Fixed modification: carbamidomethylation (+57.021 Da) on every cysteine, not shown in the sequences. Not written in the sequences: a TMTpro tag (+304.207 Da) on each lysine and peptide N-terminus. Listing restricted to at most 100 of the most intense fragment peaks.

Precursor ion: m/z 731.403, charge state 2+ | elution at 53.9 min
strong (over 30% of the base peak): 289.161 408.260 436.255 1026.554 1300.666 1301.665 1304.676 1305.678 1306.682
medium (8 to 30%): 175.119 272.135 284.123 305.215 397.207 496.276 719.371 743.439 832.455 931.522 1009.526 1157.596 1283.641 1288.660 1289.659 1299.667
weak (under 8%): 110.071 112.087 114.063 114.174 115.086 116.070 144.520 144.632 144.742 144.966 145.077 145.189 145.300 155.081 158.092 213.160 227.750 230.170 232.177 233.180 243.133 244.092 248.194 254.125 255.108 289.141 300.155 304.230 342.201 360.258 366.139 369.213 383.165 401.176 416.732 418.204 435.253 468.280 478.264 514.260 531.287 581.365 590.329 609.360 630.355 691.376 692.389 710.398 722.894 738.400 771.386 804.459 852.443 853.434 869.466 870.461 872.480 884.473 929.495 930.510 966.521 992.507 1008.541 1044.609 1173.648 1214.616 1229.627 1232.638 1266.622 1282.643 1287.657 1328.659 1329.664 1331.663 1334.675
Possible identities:
1. MPGELVLENR: 99%
Theoretical neutral mass: 1460.7982 Da; Backbone bonds with an ion: 9 of 9; Protein match: La-related protein 4 (LARP4, Q71RC2); Position in protein: 494-503; Organism: Homo sapiens; Residues the ladder does not order: none
Assignments:
  1026.55 y9
  436.26 b1
  289.16 y2
  408.26 a1
  397.21 int(PGEL)
  719.37 b4
  832.46 b5
  175.12 y1
  305.22 cleaved tag
  743.44 y6
  284.12 int(PGE)
  496.28 int(PGELV)
  272.14 y2-NH3
  931.52 b6
  1009.53 y9-NH3
  609.36 int(PGELVL)
  531.29 y4
  112.09 immonium R-NH3
  418.20 y3
  630.36 y5
  158.09 y1-NH3
  514.26 y4-NH3
  929.50 y8
  1044.61 b7
  401.18 y3-NH3
  590.33 b3
  1173.65 b8
  722.89 precursor-NH3^2
  872.48 y7
  342.20 int(ELV)
  1008.54 y9-H2O
  804.46 a5
  691.38 a4
  300.16 int(GEL)

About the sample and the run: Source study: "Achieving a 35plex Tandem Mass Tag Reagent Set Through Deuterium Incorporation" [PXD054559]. The sample was obtained from Homo sapiens. Sample details: material: cells. Proteolytic enzyme: trypsin. Note that fragmentation was by HCD.